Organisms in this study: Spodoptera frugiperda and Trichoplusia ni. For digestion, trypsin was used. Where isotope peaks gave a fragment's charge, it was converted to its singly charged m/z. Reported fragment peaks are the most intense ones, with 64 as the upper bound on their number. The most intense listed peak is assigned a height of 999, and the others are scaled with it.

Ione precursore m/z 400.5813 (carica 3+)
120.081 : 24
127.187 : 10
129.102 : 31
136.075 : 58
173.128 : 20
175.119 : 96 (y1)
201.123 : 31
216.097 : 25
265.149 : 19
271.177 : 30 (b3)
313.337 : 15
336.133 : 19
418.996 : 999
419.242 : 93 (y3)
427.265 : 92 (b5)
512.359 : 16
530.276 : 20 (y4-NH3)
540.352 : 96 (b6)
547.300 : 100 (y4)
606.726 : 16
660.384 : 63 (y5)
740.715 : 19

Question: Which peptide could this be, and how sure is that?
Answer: KAAGVILQMIR (0.99)

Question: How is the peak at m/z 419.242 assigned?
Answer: m/z 419.242, ion y3, the last 3 residues (MIR), charge 1+.

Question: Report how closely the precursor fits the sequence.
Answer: Theoretical m/z = 400.5813, thus error = +0.1 ppm.